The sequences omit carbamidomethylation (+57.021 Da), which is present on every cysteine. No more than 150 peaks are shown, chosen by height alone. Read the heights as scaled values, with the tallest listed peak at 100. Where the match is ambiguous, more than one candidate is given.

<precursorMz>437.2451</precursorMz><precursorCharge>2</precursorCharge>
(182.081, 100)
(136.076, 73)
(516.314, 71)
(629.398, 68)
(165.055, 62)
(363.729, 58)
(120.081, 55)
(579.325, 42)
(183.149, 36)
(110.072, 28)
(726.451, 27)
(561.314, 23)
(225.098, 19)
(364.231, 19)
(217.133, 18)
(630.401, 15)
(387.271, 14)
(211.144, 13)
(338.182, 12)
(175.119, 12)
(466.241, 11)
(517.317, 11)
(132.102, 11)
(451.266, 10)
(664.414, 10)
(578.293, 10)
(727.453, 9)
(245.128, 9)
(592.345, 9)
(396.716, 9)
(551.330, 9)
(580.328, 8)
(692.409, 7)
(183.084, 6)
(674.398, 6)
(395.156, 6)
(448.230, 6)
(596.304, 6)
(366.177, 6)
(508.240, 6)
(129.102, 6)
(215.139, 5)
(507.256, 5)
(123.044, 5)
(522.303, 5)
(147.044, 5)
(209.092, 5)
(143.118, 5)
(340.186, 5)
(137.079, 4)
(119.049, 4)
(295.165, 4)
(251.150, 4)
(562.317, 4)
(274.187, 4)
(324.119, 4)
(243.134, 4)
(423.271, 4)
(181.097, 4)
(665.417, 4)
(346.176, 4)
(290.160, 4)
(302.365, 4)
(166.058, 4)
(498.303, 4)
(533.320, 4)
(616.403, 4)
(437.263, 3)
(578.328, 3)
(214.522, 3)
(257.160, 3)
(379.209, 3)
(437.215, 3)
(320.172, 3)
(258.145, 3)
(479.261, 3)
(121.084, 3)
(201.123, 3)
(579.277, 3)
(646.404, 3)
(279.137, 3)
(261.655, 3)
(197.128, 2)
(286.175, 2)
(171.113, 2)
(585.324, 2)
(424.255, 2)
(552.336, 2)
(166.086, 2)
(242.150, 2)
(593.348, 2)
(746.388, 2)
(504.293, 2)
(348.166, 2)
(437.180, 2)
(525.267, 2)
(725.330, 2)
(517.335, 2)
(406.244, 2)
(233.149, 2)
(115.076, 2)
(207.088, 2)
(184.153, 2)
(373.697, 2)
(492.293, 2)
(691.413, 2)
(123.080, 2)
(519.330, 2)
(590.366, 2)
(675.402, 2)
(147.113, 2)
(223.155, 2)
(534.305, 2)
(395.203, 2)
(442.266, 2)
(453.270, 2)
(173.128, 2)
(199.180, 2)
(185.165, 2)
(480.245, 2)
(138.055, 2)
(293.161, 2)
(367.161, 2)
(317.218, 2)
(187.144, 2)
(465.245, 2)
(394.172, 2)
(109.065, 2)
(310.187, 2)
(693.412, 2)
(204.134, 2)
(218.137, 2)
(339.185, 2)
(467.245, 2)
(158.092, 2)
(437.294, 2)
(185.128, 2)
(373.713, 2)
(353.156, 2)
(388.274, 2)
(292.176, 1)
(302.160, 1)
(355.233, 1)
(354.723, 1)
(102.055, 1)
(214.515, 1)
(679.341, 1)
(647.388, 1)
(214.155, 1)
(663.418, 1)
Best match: HSIIAGLY
Certainty: very strong, 99%
Mods: none | Molecular formula: C41H64N10O11 | Calculated monoisotopic mass: 872.4756 Da | Precursor error: +0.1 ppm | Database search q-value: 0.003
Explained peaks: 110.072 -> immonium H, 136.076 -> immonium Y, 137.079 -> immonium Y isotope, 182.081 -> y1, 183.084 -> y1 isotope, 207.088 -> b2-H2O, 217.133 -> b4-H2O^2, 225.098 -> b2, 242.150 -> int(IAG), 261.655 -> b5^2, 295.165 -> y2, 310.187 -> a3, 320.172 -> b3-H2O, 338.182 -> b3, 339.185 -> b3 isotope, 355.233 -> int(IIAG), 423.271 -> a4, 451.266 -> b4, 504.293 -> b5-H2O, 522.303 -> b5, 551.330 -> a6, 552.336 -> a6 isotope, 561.314 -> b6-H2O, 562.317 -> b6-H2O isotope, 579.325 -> b6, 580.328 -> b6 isotope, 664.414 -> a7, 665.417 -> a7 isotope, 674.398 -> b7-H2O, 675.402 -> b7-H2O isotope, 692.409 -> b7, 693.412 -> b7 isotope

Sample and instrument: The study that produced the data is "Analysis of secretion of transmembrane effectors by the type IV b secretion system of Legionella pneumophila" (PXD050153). This one is from Legionella pneumophila. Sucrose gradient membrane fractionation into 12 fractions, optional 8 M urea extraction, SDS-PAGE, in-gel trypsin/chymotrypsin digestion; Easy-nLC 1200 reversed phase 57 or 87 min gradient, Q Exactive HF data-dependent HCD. The enzyme used for digestion was trypsin. The peptide ions were fragmented by HCD.